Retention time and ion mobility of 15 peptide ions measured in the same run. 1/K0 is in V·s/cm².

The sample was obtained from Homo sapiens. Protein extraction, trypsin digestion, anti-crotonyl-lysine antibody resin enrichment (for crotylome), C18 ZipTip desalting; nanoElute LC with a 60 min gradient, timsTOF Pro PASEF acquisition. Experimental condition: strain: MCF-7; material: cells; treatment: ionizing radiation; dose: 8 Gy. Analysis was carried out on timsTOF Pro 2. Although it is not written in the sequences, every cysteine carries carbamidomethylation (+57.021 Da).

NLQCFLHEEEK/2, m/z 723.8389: 23.2 min, 1/K0 1.052
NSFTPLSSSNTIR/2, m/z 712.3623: 27.3 min, 1/K0 1.004
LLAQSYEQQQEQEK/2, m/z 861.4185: 12.4 min, 1/K0 1.073
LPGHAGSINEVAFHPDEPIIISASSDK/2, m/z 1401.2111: 48.1 min, 1/K0 1.341
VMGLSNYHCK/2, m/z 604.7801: 8.8 min, 1/K0 0.937
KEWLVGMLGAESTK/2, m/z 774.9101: 44.3 min, 1/K0 1.038
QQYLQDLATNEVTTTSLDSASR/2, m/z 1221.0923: 51.3 min, 1/K0 1.299
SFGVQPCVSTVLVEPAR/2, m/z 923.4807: 53.2 min, 1/K0 1.147
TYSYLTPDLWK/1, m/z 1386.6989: 56.3 min, 1/K0 0.835
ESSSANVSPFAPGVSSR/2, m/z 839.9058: 25.7 min, 1/K0 1.045
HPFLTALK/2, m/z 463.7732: 18.7 min, 1/K0 0.830
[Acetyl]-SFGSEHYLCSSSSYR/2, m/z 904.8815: 32.1 min, 1/K0 1.132
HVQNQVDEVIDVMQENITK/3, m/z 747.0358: 61.5 min, 1/K0 1.001
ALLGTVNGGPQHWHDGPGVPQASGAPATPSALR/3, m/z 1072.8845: 42.1 min, 1/K0 1.111
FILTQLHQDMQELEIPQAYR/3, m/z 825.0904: 72.0 min, 1/K0 0.954